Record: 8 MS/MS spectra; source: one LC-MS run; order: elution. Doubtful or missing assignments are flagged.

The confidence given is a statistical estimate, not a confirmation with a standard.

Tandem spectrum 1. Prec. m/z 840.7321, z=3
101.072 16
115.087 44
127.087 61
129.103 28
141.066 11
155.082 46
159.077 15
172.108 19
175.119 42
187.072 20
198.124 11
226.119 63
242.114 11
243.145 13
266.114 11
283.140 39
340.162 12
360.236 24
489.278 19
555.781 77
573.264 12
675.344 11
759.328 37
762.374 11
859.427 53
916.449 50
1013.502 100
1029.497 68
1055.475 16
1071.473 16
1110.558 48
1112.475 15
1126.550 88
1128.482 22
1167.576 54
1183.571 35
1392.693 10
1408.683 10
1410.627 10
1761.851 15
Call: not identified
Observed mass: 2519.174 Da

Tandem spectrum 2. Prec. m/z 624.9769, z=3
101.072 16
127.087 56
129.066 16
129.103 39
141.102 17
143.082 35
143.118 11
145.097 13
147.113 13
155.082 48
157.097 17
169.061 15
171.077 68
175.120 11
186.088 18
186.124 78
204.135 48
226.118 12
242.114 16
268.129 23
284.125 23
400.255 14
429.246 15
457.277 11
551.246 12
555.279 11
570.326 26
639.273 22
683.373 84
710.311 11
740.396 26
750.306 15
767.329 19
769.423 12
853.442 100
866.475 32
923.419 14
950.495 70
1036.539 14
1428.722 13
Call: VGPP(ox)GP(ox)SGNAGPP(ox)GP(ox)P(ox)GPVGK
Estimated probability: 35%
Other possibilities: VGP(ox)P(ox)GPSGNAGPP(ox)GP(ox)P(ox)GPVGK, 35%
The site of the modification is ambiguous.
Observed mass: 1871.909 Da
Fragment matches, taking the likeliest candidate:
101.072 16 internal-AG-CO
127.087 56 internal-GP-CO
129.066 16 internal-AG
129.103 39 a2
141.102 17 n/a
143.082 35 internal-P(ox)G-CO
143.118 11 n/a
145.097 13 n/a
147.113 13 y1
155.082 48 internal-GP
157.097 17 b2
169.061 15 n/a
171.077 68 internal-P(ox)G
175.120 11 n/a
186.088 18 internal-NA
186.124 78 y2-H2O
204.135 48 y2
226.118 12 internal-AGP
242.114 16 n/a
268.129 23 internal-GPP(ox)
284.125 23 internal-P(ox)GP(ox)
400.255 14 y4
429.246 15 n/a
457.277 11 y5
551.246 12 internal-PP(ox)GP(ox)P(ox)G
555.279 11 n/a
570.326 26 y6
639.273 22 n/a
683.373 84 y7
710.311 11 n/a
740.396 26 y8
750.306 15 n/a
767.329 19 n/a
769.423 12 n/a
853.442 100 y9
866.475 32 n/a
923.419 14 b11
950.495 70 y10
1036.539 14 n/a
1428.722 13 n/a

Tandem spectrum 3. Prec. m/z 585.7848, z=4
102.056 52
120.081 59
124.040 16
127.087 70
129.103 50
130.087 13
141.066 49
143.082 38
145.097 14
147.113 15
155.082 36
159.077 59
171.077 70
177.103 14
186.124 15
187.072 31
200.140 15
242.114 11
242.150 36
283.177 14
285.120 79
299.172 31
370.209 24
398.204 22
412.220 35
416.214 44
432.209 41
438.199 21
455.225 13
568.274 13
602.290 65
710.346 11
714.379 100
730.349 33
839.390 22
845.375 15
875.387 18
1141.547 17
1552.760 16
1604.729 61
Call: not identified
Observed mass: 2339.110 Da

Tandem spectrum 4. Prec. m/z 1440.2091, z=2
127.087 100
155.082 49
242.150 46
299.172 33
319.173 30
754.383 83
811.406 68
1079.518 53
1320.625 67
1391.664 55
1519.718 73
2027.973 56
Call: GP(ox)KGENGPVGPTGPVGAAGPSGPNGPP(ox)GPAGSR
Estimated probability: 25%
Observed mass: 2878.404 Da
Fragment matches:
127.087 100 internal-GP-CO
155.082 49 internal-GP
242.150 46 internal-P(ox)K
299.172 33 b3
319.173 30 y3
754.383 83 y8
811.406 68 y9
1079.518 53 y12
1320.625 67 y15
1391.664 55 y16
1519.718 73 y18
2027.973 56 y24

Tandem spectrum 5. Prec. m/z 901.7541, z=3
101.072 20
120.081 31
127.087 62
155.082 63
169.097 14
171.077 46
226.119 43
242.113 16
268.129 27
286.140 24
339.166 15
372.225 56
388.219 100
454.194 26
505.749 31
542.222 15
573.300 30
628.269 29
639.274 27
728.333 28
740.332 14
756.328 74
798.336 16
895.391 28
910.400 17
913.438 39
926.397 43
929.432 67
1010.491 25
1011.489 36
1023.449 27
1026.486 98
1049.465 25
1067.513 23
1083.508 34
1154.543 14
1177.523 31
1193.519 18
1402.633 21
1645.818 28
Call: GAP(ox)GDRGEP(ox)GPPGPAGFAGPP(ox)GADGQP(ox)GAK
Estimated probability: 30%
Observed mass: 2702.240 Da
Fragment matches:
101.072 20 a2
120.081 31 imm. F
127.087 62 internal-GP-CO
155.082 63 internal-GP
169.097 14 internal-PA
171.077 46 internal-P(ox)G
226.119 43 internal-GPA
242.113 16 b3
268.129 27 internal-P(ox)GP
286.140 24 n/a
339.166 15 internal-AGPP(ox)
372.225 56 n/a
388.219 100 y4
454.194 26 internal-PP(ox)GAD
505.749 31 n/a
542.222 15 internal-P(ox)GADGQ
573.300 30 y6
628.269 29 internal-P(ox)GDRGE
639.274 27 n/a
728.333 28 a8
740.332 14 n/a
756.328 74 b8
798.336 16 n/a
895.391 28 n/a
910.400 17 n/a
913.438 39 n/a
926.397 43 b10
929.432 67 y10
1010.491 25 n/a
1011.489 36 n/a
1023.449 27 b11
1026.486 98 y11
1049.465 25 n/a
1067.513 23 n/a
1083.508 34 y12
1154.543 14 y13
1177.523 31 b13
1193.519 18 n/a
1402.633 21 b16
1645.818 28 n/a

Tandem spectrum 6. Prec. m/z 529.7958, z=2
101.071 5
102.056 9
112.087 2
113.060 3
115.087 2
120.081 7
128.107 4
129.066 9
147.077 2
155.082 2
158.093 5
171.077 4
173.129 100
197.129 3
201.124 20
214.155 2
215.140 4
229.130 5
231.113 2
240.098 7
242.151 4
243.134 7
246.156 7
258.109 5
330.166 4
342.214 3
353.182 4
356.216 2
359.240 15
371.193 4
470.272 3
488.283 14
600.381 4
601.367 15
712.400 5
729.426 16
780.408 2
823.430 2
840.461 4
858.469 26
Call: SLEQLQ(deam)LAR
Estimated probability: 99%
Elemental formula: C45H79N13O16
Monoisotopic mass: 1057.5768 Da
Explained intensity: 86%
Observed mass: 1057.577 Da
Fragment matches:
101.071 5 imm. Q
102.056 9 imm. E
112.087 2 imm. R-NH3
113.060 3 n/a
115.087 2 n/a
120.081 7 n/a
128.107 4 n/a
129.066 9 n/a
147.077 2 n/a
155.082 2 n/a
158.093 5 y1-NH3
171.077 4 n/a
173.129 100 a2
197.129 3 n/a
201.124 20 b2
214.155 2 internal-QL-CO
215.140 4 internal-LE-CO
229.130 5 y2-NH3
231.113 2 n/a
240.098 7 internal-EQ-H2O
242.151 4 internal-QL
243.134 7 internal-LE
246.156 7 y2
258.109 5 internal-EQ
330.166 4 b3
342.214 3 y3-NH3
353.182 4 internal-LEQ-H2O
356.216 2 internal-LQ(deam)L
359.240 15 y3
371.193 4 internal-LEQ
470.272 3 y4-H2O
488.283 14 y4
600.381 4 n/a
601.367 15 y5
712.400 5 y6-NH3
729.426 16 y6
780.408 2 n/a
823.430 2 n/a
840.461 4 y7-H2O
858.469 26 y7

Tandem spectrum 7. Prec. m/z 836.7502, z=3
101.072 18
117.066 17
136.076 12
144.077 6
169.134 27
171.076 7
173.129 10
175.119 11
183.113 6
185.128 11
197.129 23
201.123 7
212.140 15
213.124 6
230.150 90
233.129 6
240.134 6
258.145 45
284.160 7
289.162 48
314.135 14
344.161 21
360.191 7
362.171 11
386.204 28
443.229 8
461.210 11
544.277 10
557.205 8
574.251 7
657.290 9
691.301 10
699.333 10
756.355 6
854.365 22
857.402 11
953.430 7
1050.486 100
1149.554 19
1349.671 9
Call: (cam)-SLQPDTPYTVTVVPVYTEGDGGR
Estimated probability: 75%
Observed mass: 2507.229 Da
Fragment matches:
101.072 18 imm. Q
117.066 17 a1
136.076 12 imm. Y
144.077 6 n/a
169.134 27 internal-VP-CO
171.076 7 n/a
173.129 10 internal-TV-CO
175.119 11 y1
183.113 6 internal-TV-H2O
185.128 11 n/a
197.129 23 internal-VP
201.123 7 internal-TV
212.140 15 n/a
213.124 6 n/a
230.150 90 a2
233.129 6 n/a
240.134 6 b2-H2O
258.145 45 b2
284.160 7 n/a
289.162 48 y3
314.135 14 internal-PDT
344.161 21 internal-TPY-H2O
360.191 7 internal-PVY
362.171 11 internal-TPY
386.204 28 b3
443.229 8 n/a
461.210 11 y5
544.277 10 n/a
557.205 8 n/a
574.251 7 internal-PDTPY
657.290 9 n/a
691.301 10 y7
699.333 10 b6
756.355 6 n/a
854.365 22 y8
857.402 11 n/a
953.430 7 y9
1050.486 100 y10
1149.554 19 y11
1349.671 9 y13

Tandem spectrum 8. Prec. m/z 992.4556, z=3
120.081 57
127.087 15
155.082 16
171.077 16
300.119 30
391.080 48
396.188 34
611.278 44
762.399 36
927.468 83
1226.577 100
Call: GPP(ox)GASGAP(ox)GPQGFQGPAGEP(ox)GEP(ox)GQTGPAGAR
Estimated probability: 30%
Observed mass: 2974.345 Da
Fragment matches:
120.081 57 imm. F
127.087 15 a2
155.082 16 b2
171.077 16 internal-P(ox)G
300.119 30 internal-GEP(ox)
391.080 48 n/a
396.188 34 b5
611.278 44 b8
762.399 36 n/a
927.468 83 y10
1226.577 100 y13

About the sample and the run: The sample derives from Equus caballus. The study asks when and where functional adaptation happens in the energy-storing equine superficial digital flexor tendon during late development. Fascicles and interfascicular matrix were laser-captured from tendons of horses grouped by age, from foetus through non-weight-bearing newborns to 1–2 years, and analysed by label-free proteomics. The peptides result from digestion with trypsin. Instrument | Q Exactive.